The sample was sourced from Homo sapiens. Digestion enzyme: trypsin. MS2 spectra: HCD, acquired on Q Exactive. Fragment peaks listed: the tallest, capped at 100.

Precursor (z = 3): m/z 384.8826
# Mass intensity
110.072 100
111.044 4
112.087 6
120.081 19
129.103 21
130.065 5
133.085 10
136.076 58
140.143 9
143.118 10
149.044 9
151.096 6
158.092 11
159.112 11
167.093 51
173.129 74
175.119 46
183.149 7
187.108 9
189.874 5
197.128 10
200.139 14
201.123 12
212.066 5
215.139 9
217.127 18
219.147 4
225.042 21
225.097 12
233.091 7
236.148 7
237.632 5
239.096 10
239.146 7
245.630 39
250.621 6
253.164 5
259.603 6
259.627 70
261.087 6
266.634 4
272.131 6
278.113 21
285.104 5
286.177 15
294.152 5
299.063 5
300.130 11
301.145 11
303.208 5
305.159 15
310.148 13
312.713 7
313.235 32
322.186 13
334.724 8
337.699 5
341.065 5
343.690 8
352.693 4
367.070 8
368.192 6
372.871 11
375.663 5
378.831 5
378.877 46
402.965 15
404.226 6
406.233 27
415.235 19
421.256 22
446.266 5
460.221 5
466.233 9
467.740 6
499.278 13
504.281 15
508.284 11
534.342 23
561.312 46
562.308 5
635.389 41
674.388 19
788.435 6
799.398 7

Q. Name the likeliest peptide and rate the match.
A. HSVH(cam)TLVFR, 0.90

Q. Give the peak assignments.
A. Imm-H 110.072, b4 2+ 259.627, precursor-H2O 3+ 378.877, y1 175.119, y5 635.389, y6-H2O 2+ 406.233, y4 534.342, y3 421.256, y6 2+ 415.235, Imm-F 120.081, y2-NH3 305.159, y8-H2O 2+ 499.278, b5 2+ 310.148, y2 322.186, b2 225.097, y8 2+ 508.284, y1-NH3 158.092, b5-H2O 2+ 301.145, b4-H2O 2+ 250.621, y3-NH3 404.226, Imm-R-NH3 112.087

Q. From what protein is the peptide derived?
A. Pleiotropic regulator 1 (PLRG1, O43660), residues 8 to 16.

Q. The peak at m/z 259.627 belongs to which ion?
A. The annotation at m/z 259.627 is b4 2+, which stands for the first 4 residues (HSVH), charge 2+.

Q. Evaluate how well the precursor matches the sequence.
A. Since the calculated m/z is 384.8806, the error works out to +5.2 ppm.